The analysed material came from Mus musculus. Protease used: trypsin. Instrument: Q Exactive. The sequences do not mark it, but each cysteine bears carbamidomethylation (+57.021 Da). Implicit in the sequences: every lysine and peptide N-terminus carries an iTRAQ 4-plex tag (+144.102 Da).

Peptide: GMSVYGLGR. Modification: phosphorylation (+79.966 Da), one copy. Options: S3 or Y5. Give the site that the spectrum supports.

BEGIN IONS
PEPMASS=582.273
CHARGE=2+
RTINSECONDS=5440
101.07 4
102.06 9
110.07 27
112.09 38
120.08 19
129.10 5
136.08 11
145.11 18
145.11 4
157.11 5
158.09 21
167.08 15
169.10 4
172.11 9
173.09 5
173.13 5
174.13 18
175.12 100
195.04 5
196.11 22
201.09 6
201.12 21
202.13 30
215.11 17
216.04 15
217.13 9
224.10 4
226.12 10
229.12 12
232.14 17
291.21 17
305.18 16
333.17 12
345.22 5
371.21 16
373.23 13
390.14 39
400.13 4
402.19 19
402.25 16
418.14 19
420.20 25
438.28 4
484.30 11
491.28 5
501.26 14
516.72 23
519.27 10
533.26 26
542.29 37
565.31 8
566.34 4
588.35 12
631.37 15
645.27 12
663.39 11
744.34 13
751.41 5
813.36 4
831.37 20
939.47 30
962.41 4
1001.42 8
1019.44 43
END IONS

The modification must be on Y5, not on S3, to fit b3 at 420.20, y5 at 645.27 and y6 at 744.34. Assigned site Y5: GMSVY(ph)GLGR.

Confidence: 99%
Interpreted peaks: 175.12 y1; 232.14 y2; 345.22 y3; 402.25 y4; 645.27 y5; 744.34 y6; 831.37 y7; 962.41 y8; 202.13 b1; 333.17 b2; 420.20 b3; 519.27 b4; 157.11 y1-H2O; 158.09 y1-NH3; 215.11 y2-NH3; 813.36 y7-H2O; 402.19 b3-H2O; 501.26 b4-H2O; 174.13 a1; 305.18 a2; 491.28 a4; 400.13 int. VY(ph)G; 112.09 imm. R-NH3; 136.08 imm. Y; 216.04 imm. Y(ph); 145.11 intact tag